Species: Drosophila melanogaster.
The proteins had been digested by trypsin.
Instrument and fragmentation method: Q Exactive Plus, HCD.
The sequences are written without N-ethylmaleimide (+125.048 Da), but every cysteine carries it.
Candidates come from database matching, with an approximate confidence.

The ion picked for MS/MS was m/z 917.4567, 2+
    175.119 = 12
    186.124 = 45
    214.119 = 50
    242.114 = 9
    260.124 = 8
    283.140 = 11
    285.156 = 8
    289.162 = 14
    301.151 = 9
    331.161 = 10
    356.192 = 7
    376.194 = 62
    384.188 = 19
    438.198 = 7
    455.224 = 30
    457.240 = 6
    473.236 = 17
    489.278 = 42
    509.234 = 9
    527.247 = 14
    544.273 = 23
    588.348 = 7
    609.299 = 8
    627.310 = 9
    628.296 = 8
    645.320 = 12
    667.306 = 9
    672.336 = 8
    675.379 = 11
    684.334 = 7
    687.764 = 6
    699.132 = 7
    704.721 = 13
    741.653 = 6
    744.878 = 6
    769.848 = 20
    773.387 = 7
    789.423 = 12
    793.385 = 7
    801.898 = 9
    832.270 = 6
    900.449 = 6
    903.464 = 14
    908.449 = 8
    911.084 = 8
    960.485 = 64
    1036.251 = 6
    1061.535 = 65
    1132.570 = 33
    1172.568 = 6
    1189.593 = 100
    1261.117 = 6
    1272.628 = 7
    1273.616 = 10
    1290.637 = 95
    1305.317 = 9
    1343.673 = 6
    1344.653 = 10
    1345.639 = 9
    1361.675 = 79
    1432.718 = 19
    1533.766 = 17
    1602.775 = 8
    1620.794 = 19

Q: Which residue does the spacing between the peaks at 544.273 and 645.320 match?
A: That is a gap of 101.047, so it matches threonine (T) (residue mass 101.048).

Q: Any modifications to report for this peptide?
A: The answer is no.

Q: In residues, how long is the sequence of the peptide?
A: Its length is 19 residues.

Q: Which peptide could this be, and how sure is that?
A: {"NVSTAATGATGNNSVISNR": "confident"}

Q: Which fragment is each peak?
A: 175.119: y1, 289.162: y2, 376.194: y3, 489.278: y4, 588.348: y5, 675.379: y6, 789.423: y7, 903.464: y8, 960.485: y9, 1061.535: y10, 1132.570: y11, 1189.593: y12, 1290.637: y13, 1361.675: y14, 1432.718: y15, 1533.766: y16, 1620.794: y17, 214.119: b2, 301.151: b3, 473.236: b5, 544.273: b6, 645.320: b7, 773.387: b9, 1345.639: b15, 1172.568: y12-NH3, 1272.628: y13-H2O, 1273.616: y13-NH3, 1343.673: y14-H2O, 1344.653: y14-NH3, 672.336: y14-H2O²⁺, 1602.775: y17-H2O, 801.898: y17-H2O²⁺, 283.140: b3-H2O, 384.188: b4-H2O, 455.224: b5-H2O, 527.247: b6-NH3, 627.310: b7-H2O, 628.296: b7-NH3, 684.334: b8-H2O, 186.124: a2, 908.449: precursor-H2O²⁺, 242.114: internal STA-H2O, 260.124: internal STA, 331.161: internal STAA

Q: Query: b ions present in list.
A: b2, b3, b5, b6, b7, b9 and b15.

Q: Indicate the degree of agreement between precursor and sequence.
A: The calculated m/z equals 917.4561; accordingly, the error equals +0.6 ppm.